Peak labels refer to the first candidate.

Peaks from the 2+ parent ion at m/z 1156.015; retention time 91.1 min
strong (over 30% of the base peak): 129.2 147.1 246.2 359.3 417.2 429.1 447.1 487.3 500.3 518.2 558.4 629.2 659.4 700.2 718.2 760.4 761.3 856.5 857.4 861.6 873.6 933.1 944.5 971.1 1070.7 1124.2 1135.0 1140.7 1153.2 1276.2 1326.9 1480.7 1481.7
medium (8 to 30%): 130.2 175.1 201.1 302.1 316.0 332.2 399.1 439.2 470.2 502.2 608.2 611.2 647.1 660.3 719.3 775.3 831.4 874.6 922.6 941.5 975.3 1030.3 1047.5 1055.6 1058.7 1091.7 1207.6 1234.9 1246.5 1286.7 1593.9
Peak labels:
| m/z | ion |
|---|---|
| 129.2 | y1-H2O |
| 147.1 | y1 |
| 246.2 | y2 |
| 332.2 | b3 |
| 359.3 | y3 |
| 429.1 | b4-H2O |
| 447.1 | b4 |
| 470.2 | y4-NH3 |
| 487.3 | y4 |
| 518.2 | b5 |
| 558.4 | y5 |
| 629.2 | b6-H2O |
| 647.1 | b6 |
| 659.4 | y6 |
| 660.3 | y6 M+1 |
| 700.2 | b7-H2O |
| 718.2 | b7 |
| 719.3 | b7 M+1 |
| 760.4 | y7 |
| 761.3 | y7 M+1 |
| 831.4 | b8 |
| 873.6 | y8 |
| 874.6 | y8 M+1 |
| 933.1 | y18^2 |
| 944.5 | y9 |
| 975.3 | a10 |
| 1058.7 | y10 |
| 1480.7 | y14 |
| 1481.7 | y14 M+1 |
| 1593.9 | y15 |
Top candidate: TDDDAEAICS(-18.01)M(+15.99)CNALTTAQIVK (prob. 0.85)
Formula: C93H155N25O37S3
Calculated monoisotopic mass: 2310.0178 Da
Explained intensity: 55%
Protein match: Unconventional myosin-Va (Myo5a, Q99104)
Residues: 1758-1779

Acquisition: The sample material stems from Mus musculus. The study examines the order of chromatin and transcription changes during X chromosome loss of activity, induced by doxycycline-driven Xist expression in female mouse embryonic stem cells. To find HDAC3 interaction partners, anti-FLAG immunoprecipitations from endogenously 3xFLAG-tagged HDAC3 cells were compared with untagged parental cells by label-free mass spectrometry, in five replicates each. Experimental condition: strain: TX1072 female embryonic stem cell line or derived clone; material: embryonic stem cell nuclear extract; extract: anti-FLAG immunoprecipitation, on-bead digest. Digested with trypsin. Which instrument and fragmentation? Orbitrap Fusion and HCD. Expect fragment mass errors of up to 0.5 m/z.